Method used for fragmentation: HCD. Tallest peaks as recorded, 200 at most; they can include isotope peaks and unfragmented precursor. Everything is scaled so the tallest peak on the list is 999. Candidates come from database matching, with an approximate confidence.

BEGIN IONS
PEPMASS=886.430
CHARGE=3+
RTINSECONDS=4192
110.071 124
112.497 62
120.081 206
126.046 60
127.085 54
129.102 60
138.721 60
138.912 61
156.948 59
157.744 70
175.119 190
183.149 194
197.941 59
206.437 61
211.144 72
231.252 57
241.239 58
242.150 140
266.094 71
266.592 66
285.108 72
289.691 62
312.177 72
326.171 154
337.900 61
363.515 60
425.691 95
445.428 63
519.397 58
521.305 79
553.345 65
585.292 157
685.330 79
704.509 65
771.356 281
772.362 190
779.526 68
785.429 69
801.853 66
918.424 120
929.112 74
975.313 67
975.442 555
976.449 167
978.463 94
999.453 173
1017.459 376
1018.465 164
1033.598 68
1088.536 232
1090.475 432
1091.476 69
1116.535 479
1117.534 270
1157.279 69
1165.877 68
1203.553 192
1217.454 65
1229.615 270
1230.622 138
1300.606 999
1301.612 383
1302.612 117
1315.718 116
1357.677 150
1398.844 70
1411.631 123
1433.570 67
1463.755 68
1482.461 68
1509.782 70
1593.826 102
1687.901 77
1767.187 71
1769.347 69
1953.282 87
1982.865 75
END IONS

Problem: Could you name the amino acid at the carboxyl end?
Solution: R, that is, arginine.

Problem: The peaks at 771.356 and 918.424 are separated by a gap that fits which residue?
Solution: The gap amounts to 147.068; the matching residue is phenylalanine (F) at residue mass 147.068.

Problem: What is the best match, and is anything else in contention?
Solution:
1) FLTHGESSTGVLQPLDGFGELC[Carbamidomethyl]HR	99%

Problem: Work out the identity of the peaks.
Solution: 175.119 = y1, 312.177 = y2, 585.292 = y4, 771.356 = y6, 918.424 = y7, 975.442 = y8, 1090.475 = y9, 1203.553 = y10, 1300.606 = y11, 685.330 = b6, 1017.459 = b10, 1116.535 = b11, 1229.615 = b12, 1357.677 = b13, 1411.631 = y12-NH3, 978.463 = y18-NH3++, 999.453 = b10-H2O, 1088.536 = a11, 183.149 = internal-PL-CO, 211.144 = internal-PL, 242.150 = internal-LQ, 326.171 = internal-PLD, 110.071 = imm(H), 120.081 = imm(F), 772.362 = y6 M+1, 976.449 = y8 M+1, 1018.465 = b10 M+1, 1091.476 = y9 M+1, 1117.534 = b11 M+1, 1230.622 = b12 M+1, 1301.612 = y11 M+1, 1302.612 = y11 M+2

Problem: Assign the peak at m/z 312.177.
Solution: The signal at m/z 312.177 corresponds to y2, namely the last 2 residues (HR), charge 1+.

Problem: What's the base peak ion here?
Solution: m/z 1300.606 = y11; the last 11 residues (PLDGFGELCHR), charge 1+.

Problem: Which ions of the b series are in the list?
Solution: b6, b10, b11, b12 and b13.

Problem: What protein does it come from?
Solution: Alanine--glyoxylate aminotransferase (AGXT, P21549), residues 152 to 175.